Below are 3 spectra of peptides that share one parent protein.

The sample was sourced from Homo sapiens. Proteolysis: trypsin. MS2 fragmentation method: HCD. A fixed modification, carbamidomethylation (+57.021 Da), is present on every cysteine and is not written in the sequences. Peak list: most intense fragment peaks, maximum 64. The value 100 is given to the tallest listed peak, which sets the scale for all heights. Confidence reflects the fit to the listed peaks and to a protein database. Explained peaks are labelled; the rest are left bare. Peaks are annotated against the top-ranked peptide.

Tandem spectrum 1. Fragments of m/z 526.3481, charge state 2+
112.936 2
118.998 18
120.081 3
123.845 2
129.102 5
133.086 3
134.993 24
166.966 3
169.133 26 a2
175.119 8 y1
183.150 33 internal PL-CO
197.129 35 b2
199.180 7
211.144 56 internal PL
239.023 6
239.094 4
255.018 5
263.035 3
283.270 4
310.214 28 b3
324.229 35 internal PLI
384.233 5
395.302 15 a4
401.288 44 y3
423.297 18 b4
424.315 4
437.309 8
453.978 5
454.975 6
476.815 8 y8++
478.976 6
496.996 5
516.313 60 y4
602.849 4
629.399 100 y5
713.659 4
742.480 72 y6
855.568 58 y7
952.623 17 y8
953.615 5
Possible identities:
#1 VPLILN(deam)LIR (confident)

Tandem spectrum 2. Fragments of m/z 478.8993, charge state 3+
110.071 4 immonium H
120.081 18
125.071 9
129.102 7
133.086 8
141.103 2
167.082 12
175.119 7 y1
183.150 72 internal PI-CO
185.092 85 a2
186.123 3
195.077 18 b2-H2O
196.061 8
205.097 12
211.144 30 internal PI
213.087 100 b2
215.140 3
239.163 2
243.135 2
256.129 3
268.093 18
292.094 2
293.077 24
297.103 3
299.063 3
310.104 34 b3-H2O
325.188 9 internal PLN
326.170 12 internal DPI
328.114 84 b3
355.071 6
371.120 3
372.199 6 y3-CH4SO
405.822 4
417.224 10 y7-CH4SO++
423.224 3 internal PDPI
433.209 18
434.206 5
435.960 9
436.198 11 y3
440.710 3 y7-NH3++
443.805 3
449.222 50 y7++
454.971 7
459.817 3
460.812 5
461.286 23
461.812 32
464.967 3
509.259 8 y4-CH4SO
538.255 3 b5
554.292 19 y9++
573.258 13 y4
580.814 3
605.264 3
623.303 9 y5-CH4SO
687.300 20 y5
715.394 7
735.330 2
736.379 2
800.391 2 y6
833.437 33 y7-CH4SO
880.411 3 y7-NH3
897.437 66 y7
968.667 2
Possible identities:
#1 DPDPIPLNHNM(ox)R (confident)

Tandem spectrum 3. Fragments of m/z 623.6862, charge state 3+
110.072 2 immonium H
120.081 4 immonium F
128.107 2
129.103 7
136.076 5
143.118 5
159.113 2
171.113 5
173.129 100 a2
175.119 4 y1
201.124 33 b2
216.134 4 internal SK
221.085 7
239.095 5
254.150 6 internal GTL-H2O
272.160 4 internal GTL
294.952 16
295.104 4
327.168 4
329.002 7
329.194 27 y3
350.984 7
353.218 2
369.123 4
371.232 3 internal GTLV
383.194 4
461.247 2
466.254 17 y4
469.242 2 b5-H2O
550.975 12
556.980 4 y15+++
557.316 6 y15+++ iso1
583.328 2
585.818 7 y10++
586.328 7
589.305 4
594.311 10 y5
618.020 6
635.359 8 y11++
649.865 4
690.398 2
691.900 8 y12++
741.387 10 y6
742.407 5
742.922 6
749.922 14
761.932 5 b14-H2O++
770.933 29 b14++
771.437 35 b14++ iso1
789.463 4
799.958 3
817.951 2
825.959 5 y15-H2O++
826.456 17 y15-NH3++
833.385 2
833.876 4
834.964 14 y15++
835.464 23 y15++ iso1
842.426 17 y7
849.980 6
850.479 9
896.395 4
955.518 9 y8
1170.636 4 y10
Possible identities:
#1 SLQGTLVSKITFQHPGR (confident)

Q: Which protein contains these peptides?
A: Mediator of RNA polymerase II transcription subunit 1 (MED1, Q15648).